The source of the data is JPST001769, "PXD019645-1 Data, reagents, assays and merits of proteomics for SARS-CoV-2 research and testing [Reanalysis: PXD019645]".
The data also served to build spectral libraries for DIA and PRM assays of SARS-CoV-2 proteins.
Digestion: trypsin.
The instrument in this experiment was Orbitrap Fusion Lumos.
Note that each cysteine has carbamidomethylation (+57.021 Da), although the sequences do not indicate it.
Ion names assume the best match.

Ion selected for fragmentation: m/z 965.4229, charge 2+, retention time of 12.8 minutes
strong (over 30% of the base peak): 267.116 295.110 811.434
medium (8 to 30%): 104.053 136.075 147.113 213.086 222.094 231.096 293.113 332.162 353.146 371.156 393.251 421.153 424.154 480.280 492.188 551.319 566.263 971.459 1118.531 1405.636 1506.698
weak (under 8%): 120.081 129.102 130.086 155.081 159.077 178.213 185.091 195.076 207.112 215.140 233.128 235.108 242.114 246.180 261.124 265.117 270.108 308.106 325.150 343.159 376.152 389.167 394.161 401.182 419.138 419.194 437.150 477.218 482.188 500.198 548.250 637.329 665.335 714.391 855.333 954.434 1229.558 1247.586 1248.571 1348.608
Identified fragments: 104.053: imm M | 120.081: imm F | 129.102: y1-H2O | 130.086: y1-NH3 | 136.075: imm Y | 147.113: y1 | 159.077: internal TG | 207.112: internal YA-CO | 213.086: internal ET-H2O | 231.096: internal ET | 233.128: internal PY-CO | 235.108: internal YA | 246.180: y2 | 261.124: internal PY | 265.117: internal YE-CO | 267.116: a2 | 293.113: internal YE | 295.110: b2 | 308.106: internal FC | 332.162: internal PYA | 376.152: internal YET-H2O | 389.167: internal ETGT | 393.251: y3 | 394.161: internal YET | 419.138: internal EFC-H2O | 419.194: internal PYAS | 421.153: internal CPY | 424.154: b3 | 437.150: internal EFC | 480.280: y4 | 492.188: internal CPYA | 551.319: y5 | 566.263: internal PYASF | 714.391: y6 | 811.434: y7 | 954.434: y8-NH3 | 971.459: y8 | 1118.531: y9 | 1229.558: y10-H2O | 1247.586: y10 | 1348.608: y11 | 1405.636: y12 | 1506.698: y13
Top hit: MYETGTEFCPYASFVK
Estimated probability: 99%
Formula: C88H124N18O27S2; Precursor mass error: -0.6 ppm; Intensity explained: 83%; Bond coverage: 14 of 15; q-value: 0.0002; Observed mass: 1928.831 Da